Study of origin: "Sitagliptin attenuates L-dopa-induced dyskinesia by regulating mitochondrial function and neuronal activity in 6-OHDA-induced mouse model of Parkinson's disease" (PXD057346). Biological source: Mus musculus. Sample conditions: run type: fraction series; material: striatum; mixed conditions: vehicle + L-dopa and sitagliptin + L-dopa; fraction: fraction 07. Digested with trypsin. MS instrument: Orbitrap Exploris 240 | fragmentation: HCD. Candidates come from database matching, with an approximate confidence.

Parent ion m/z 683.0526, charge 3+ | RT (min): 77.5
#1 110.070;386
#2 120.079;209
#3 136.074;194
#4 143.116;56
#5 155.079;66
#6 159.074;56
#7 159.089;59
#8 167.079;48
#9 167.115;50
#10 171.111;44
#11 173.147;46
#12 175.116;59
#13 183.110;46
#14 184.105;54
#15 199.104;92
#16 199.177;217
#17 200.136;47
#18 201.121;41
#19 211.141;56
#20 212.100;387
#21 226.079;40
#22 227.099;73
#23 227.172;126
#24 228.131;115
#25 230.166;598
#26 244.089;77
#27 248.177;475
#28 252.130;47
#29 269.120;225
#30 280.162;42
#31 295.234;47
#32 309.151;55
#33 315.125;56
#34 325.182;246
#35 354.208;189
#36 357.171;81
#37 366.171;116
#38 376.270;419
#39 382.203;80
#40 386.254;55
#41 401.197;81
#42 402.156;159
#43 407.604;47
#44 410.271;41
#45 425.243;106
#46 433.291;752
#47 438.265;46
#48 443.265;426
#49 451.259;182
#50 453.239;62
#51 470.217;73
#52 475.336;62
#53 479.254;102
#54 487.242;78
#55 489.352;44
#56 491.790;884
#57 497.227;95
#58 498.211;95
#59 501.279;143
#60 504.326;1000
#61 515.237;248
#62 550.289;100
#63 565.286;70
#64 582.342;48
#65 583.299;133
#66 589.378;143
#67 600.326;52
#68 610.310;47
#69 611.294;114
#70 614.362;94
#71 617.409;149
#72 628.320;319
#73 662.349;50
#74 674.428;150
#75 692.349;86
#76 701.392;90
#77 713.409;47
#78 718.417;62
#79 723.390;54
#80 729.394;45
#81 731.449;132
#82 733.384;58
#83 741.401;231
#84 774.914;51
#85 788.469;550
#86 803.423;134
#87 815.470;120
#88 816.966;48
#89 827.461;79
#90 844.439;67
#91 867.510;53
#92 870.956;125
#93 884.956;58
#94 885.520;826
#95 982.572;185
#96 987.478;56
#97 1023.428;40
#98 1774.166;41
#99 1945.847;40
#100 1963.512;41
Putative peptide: ILSAENIPNLPPGGGLAGK[TMT6plex] - 0.99
Chemical formula: C89[13C]4H156N23[15N]O27
Calculated mass: 2046.1676 Da
Explained intensity: 65%
Protein: Protein phosphatase 1B (Ppm1b, P36993)
Protein's organism: Mus musculus
Ion assignments: 143.116 [internal GL-CO], 155.079 [internal PG], 159.074 [internal SA], 171.111 [internal GL], 183.110 [internal LS-H2O], 184.105 [internal PN-CO], 199.177 [a2+], 200.136 [internal NI-CO], 201.121 [internal LS], 211.141 [internal IP], 212.100 [internal PN], 226.079 [internal EN-H2O], 227.172 [b2+], 228.131 [internal NI], 230.166 [intact tag], 244.089 [internal EN], 252.130 [internal PPG], 269.120 [internal PGGG], 309.151 [internal PPGG], 315.125 [internal AEN], 325.182 [internal NIP], 357.171 [internal ENI], 366.171 [internal PPGGG], 376.270 [y1+], 382.203 [internal PGGGL], 401.197 [internal LSAE], 402.156 [internal SAEN], 433.291 [y2+], 438.265 [internal IPNL], 443.265 [y8++], 453.239 [internal PGGGLA], 479.254 [internal PPGGGL], 491.790 [y9++], 504.326 [y3+], 600.326 [a6+], 610.310 [b6-H2O+], 611.294 [b6-NH3+], 617.409 [y4+], 628.320 [b6+], 674.428 [y5+], 713.409 [a7+], 723.390 [b7-H2O+], 731.449 [y6+], 741.401 [b7+], 788.469 [y7+], 885.520 [y8+], 982.572 [y9+]